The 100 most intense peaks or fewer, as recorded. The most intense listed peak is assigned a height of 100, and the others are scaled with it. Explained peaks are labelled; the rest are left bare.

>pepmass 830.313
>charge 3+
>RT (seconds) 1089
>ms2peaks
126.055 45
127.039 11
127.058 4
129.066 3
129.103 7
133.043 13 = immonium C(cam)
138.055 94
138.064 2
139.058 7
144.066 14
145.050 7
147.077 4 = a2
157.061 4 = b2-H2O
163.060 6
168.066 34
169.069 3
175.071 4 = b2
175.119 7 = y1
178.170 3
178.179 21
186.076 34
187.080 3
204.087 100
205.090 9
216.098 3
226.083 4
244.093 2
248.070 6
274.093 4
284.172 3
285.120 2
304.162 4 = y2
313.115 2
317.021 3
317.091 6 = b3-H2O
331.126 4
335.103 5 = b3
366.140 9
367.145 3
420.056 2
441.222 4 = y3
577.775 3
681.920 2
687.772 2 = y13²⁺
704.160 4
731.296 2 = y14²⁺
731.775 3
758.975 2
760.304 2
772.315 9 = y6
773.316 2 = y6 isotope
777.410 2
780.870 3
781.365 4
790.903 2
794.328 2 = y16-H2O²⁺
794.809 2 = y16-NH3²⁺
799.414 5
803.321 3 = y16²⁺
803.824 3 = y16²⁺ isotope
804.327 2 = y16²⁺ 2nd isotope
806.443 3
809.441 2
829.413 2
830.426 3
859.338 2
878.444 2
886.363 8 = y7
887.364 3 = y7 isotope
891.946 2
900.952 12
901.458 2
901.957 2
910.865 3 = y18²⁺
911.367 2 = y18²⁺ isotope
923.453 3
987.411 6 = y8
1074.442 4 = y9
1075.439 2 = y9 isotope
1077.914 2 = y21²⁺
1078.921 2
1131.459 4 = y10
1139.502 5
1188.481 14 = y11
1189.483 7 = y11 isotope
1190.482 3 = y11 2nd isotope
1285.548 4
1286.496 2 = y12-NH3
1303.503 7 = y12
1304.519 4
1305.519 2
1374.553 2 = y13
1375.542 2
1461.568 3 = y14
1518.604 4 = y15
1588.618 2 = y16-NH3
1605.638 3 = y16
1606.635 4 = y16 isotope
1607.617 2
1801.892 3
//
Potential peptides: {"SSC[+57.0215]SSC[+57.0215]SQSGSADGGSTNGC[+57.0215]NHER": 0.99}
Mods: carbamidomethylation on C3, carbamidomethylation on C6 and carbamidomethylation on C20; Chemical formula: C88H141N35O44S3; Theoretical neutral mass: 2487.9034 Da; Intensity explained: 23%; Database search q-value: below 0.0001; Neutral mass: 2487.917 Da

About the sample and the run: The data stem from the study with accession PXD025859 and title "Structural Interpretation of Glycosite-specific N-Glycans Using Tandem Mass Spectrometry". Sample details: organism: Mus musculus; material: brain; treatment: untreated; extract: MAX glycopeptide enrichment. Digestion: trypsin. Fragmentation was carried out by HCD, with Orbitrap Fusion Lumos as the instrument.